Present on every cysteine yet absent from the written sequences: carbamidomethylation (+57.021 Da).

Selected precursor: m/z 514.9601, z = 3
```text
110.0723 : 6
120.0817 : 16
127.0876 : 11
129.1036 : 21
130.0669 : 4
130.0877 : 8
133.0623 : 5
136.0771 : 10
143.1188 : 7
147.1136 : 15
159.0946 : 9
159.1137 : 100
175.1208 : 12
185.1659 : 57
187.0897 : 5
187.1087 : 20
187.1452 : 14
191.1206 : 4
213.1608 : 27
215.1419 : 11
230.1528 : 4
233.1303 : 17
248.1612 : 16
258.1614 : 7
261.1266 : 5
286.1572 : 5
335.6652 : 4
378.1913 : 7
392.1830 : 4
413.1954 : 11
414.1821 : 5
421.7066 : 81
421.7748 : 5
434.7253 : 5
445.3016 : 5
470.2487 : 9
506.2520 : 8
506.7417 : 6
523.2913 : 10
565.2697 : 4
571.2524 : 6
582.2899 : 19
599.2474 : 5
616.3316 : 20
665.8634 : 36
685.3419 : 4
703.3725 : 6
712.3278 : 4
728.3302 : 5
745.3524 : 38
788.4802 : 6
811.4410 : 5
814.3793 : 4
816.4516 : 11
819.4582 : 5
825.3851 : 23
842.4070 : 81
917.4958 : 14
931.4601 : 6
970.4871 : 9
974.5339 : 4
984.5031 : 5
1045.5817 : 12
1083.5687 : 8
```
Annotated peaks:
m/z 147.1136: y1 +K
m/z 248.1612: y2 +T
m/z 788.4802: y7
m/z 974.5339: y9 +AD
m/z 1045.5817: y10 +A
m/z 523.2913: y10²⁺
m/z 616.3316: y11²⁺ +W
m/z 665.8634: y12²⁺ +V
m/z 213.1608: b2 +LV
m/z 129.1036: y1-H2O
m/z 130.0877: y1-NH3
m/z 230.1528: y2-H2O
m/z 185.1659: a2
m/z 159.0946: immonium W
Sequence: LVVWAADRQ[Deamidated]AALTK
Reliability: fairly high
Modifications: deamidation on Q9; Chemical formula: C70H115N19O20; Calculated mass: 1541.8566 Da; Precursor mass error: +1.2 ppm; Bonds covered: 7 of 13; From protein: Methylcrotonoyl-CoA carboxylase subunit alpha, mitochondrial (MCCC1, Q96RQ3)

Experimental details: Sample from Homo sapiens. The protease here was trypsin. Peptides were fragmented with HCD and the spectra were recorded on Q Exactive.